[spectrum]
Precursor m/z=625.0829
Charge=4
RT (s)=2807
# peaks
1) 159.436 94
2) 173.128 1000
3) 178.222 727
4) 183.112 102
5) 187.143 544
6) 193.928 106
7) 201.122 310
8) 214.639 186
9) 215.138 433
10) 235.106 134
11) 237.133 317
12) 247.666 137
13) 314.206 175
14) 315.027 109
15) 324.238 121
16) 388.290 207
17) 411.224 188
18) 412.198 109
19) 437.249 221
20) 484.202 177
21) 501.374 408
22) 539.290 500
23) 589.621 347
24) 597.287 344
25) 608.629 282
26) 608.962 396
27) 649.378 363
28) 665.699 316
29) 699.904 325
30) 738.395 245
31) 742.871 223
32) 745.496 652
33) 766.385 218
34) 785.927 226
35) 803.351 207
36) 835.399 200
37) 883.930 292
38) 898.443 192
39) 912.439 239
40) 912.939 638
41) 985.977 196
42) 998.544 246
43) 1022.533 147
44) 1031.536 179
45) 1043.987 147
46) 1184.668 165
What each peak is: 388.290 y3+, 501.374 y4+, 745.496 y6+, 1184.668 y10+, 649.378 y11++, 699.904 y12++, 201.122 b2+, 437.249 b4+, 898.443 b8+, 183.112 b2-H2O+, 766.385 b7-H2O+, 173.128 a2+
Top hit: SIVHPSYNSNTLN(-17.03)NDIMLIKLK 20%; else SIVHPSYNSNTLNN(-17.03)DIMLIKLK 20%
Positional isomers that this scan does not fully resolve.
Observed mass: 2496.302 Da

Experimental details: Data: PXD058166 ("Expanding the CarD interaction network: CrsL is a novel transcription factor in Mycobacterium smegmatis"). The specimen is from Mycolicibacterium smegmatis. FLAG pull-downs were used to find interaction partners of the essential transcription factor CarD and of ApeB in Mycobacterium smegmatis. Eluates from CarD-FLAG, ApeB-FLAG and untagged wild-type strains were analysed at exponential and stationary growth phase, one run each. Digested with trypsin. Fragment spectra were generated by HCD and measured on Orbitrap Fusion Lumos.